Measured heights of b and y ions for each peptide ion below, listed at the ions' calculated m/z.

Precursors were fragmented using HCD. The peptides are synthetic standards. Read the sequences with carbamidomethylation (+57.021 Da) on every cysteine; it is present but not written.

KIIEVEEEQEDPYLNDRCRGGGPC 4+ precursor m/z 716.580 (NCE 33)
179.048 300 y1
242.186 20 b2
276.101 50 y2
333.123 10 y3
355.270 70 b3
460.203 80 y8++
484.313 50 b4
507.894 70 y13+++
517.716 10 y9++
574.738 30 y10++
583.381 110 b5
603.267 20 y6
631.280 70 y11++
712.424 60 b6
712.812 90 y12++
761.338 999 y13++
818.851 160 y14++
841.467 90 b7
883.373 140 y15++
947.402 60 y16++
970.509 40 b8
1011.923 20 y17++

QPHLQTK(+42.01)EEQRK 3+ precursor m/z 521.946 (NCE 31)
147.113 96 y1
216.140 72 y3++
226.119 36 b2
280.661 96 y4++
303.214 72 y2
430.235 217 y6++
431.272 313 y3
476.262 72 b4
480.759 337 y7++
544.788 277 y8++
560.315 566 y4
601.330 517 y9++
669.860 999 y10++
689.358 951 y5
705.368 433 b6
709.363 72 b11++
718.386 84 y11++
859.463 205 y6
960.511 181 y7
1088.569 84 y8
1201.654 24 y9

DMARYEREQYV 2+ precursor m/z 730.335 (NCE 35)
118.086 60 y1
247.075 210 b2
281.150 170 y2
318.112 40 b3
461.714 100 b7++
474.213 100 b4
526.235 120 b8++
571.783 50 y8++
590.264 80 b9++
607.302 70 y9++
637.276 30 b5
671.796 40 b10++
672.822 999 y10++
694.352 100 y5
766.319 130 b6
823.394 60 y6
986.458 200 y7
1051.463 40 b8
1179.521 30 b9

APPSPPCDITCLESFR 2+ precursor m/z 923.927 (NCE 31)
169.097 170 b2
266.150 40 b3
353.182 110 b4
409.219 30 y3
450.235 20 b5
538.262 10 y4
699.313 60 y11++
747.839 999 y12++
791.355 20 y13++
839.882 70 y14++
888.408 659 y15++
912.424 40 y7
1025.508 50 y8
1140.535 20 y9
1300.566 20 y10
1397.619 90 y11
1494.672 220 y12
1581.704 40 y13
1678.756 190 y14

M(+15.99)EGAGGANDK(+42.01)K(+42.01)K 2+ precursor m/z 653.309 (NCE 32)
147.113 130 y1
277.085 669 b2
317.218 170 y2
334.107 519 b3
405.144 190 b4
462.165 60 b5
487.324 210 y3
515.270 50 y10++
602.351 150 y4
716.394 290 y5
787.431 160 y6
844.452 400 y7
901.474 999 y8
972.511 320 y9
1029.532 759 y10
1158.575 70 y11

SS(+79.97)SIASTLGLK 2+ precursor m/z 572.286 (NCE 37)
147.113 180 y1
255.038 40 b2
260.197 70 y2
317.218 240 y3
430.302 100 y4
531.350 110 y5
618.382 410 y6
689.419 999 y7
802.503 230 y8
889.535 30 y9

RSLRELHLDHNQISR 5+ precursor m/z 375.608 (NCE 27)
175.119 180 y1
244.140 30 b2
257.166 30 b4++
262.151 629 y2
298.175 70 b7+++
321.688 150 b5++
357.224 40 b3
373.860 10 y9+++
374.212 90 b9+++
375.235 999 y3
377.701 30 y6++
378.230 130 b6++
419.899 250 b10+++
435.215 40 y7++
446.759 200 b7++
457.913 200 b11+++
491.757 40 y8++
500.599 50 b12+++
503.294 110 y4
560.815 470 b9++
617.337 20 y5
629.344 60 b10++
686.366 20 b11++

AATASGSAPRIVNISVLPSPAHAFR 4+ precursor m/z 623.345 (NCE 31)
143.081 110 b2
175.119 40 y1
244.129 120 b3
265.645 30 y4++
315.166 30 b4
349.690 190 y6++
393.206 60 y7++
402.198 10 b5
441.733 360 y8++
498.275 160 y9++
530.283 50 y4
541.801 50 b12++
591.325 40 y11++
601.320 40 y5
697.060 10 y20+++
698.373 210 y6
726.071 20 y21+++
785.405 90 y7
882.458 999 y8
937.542 10 y17++
995.542 120 y9
1082.595 30 b12
1088.603 20 y21++
1094.611 60 y10
1181.643 70 y11

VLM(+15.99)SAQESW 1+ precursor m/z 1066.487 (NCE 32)
205.097 390 y1
213.160 370 b2
292.129 500 y2
360.195 999 b3
447.227 210 b4
518.264 729 b5
549.230 330 y4
620.267 80 y5
646.323 460 b6
775.365 370 b7

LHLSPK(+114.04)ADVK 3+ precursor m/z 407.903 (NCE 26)
147.113 280 y1
246.181 999 y2
251.150 639 b2
361.208 160 y3
364.234 290 b3
386.222 230 y6++
395.732 80 b6++
429.738 50 y7++
432.245 689 y4
451.266 440 b4
486.280 20 y8++
488.764 90 b8++
538.298 20 b9++
548.319 30 b5
674.383 70 y5
771.436 80 y6
790.457 10 b6
858.468 50 y7
861.494 10 b7
976.521 10 b8